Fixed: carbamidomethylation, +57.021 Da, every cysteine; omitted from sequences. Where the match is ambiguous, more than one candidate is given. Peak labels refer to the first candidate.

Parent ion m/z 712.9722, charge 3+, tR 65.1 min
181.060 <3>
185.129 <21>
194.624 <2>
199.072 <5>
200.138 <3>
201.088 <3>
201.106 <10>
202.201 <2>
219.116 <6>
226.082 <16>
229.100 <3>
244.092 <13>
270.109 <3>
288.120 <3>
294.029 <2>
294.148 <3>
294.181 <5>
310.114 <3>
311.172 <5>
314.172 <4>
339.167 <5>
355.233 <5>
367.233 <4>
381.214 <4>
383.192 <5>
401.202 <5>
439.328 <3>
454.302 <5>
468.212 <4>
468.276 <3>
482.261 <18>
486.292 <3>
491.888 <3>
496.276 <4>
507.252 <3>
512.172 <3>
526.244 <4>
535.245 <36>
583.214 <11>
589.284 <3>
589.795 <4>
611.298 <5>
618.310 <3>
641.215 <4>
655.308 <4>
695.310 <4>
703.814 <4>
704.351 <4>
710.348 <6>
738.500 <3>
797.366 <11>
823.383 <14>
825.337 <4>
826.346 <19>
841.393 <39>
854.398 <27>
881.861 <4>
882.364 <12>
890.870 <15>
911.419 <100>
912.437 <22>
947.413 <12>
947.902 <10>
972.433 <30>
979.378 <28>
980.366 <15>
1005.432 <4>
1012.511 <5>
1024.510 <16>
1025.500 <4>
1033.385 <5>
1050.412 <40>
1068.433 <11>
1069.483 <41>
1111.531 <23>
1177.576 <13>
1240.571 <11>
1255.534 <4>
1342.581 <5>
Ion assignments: 1069.483 [y9], 1050.412 [b10-H2O], 841.393 [y7], 535.245 [y9(2+)], 972.433 [y8], 979.378 [b9-H2O], 826.346 [y15(2+)], 482.261 [y4], 226.082 [b2-H2O], 890.870 [y16(2+)], 980.366 [b9-NH3], 823.383 [y7-H2O], 244.092 [b2], 882.364 [b8], 947.413 [y17(2+)], 1068.433 [b10], 201.106 [int PM-CO], 1342.581 [y12], 611.298 [y5], 339.167 [b3-H2O], 294.181 [y2], 1255.534 [y11], 381.214 [y3], 526.244 [y9-H2O(2+)], 468.212 [b4-H2O], 881.861 [y16-H2O(2+)], 310.114 [int GDH], 229.100 [int PM]
Best match: Q[Deamidated]NLEGDHSDAPMETETSFK
Assignment confidence: very likely
Next best: QN[Deamidated]LEGDHSDAPMETETSFK (long shot)
The peaks do not settle the modification site.
Elemental formula: C88H133N23O37S
Theoretical neutral mass: 2135.8953 Da
Error: -0.3 ppm
Share of listed intensity explained: 50%
Backbone bonds with an ion: 12 of 18
From protein: Heat shock 70 kDa protein 4L (HSPA4L, O95757)
Protein positions: 501-519
Taxon: Homo sapiens
Observed mass: 2135.895 Da
Residues whose order the peaks leave open: Q1-N2, G5-H7, D9-A10, E13-T14, F18-K19

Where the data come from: The material is from Homo sapiens. Recorded for this sample: run type: fraction series; material: cell lysate tryptic digest; method: 2D SCX-RP UHPLC-MS/MS, long gradients; fraction: SCX 20 mM salt step. Digestion: trypsin. Fragmented using HCD.